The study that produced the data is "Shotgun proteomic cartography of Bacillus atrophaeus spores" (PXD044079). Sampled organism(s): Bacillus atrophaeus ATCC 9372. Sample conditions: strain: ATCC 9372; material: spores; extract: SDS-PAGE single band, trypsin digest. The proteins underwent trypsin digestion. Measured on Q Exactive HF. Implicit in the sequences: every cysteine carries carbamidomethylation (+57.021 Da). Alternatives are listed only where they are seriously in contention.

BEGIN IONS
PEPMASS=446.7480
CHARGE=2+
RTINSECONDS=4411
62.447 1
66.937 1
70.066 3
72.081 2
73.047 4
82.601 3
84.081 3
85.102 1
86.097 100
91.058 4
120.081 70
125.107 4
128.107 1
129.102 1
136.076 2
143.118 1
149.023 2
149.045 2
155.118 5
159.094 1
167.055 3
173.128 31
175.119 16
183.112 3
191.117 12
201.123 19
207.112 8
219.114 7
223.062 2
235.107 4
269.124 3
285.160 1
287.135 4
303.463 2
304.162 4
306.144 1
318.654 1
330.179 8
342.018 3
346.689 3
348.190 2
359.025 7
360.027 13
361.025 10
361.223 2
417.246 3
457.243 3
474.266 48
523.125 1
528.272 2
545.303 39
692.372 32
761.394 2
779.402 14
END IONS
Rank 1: LSFAGIER
How sure: 0.99
Other possibilities: none
PTMs: none
Molecular formula: C40H65N11O12
Precursor mass error: +0.0 ppm
Explained intensity: 83%
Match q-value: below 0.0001
Source protein: Dihydrolipoyllysine-residue succinyltransferase component of 2-oxoglutarate dehydrogenase complex (BATR1942_08350, A0ABM5LXY8)
Taxon: Bacillus atrophaeus
Precursor neutral mass: 891.481 Da
Matched peaks: {"86.097": "imm(L/I)", "120.081": "imm(F)", "173.128": "a2", "175.119": "y1", "183.112": "b2-18", "191.117": "internal FA-28", "201.123": "b2", "207.112": "internal SF-28", "219.114": "internal FA", "235.107": "internal SF", "287.135": "y2-17", "304.162": "y2", "306.144": "internal SFA", "330.179": "b3-18", "346.689": "y6(2+)", "348.190": "b3", "417.246": "y3", "457.243": "y4-17", "474.266": "y4", "528.272": "y5-17", "545.303": "y5", "692.372": "y6", "761.394": "y7-18", "779.402": "y7"}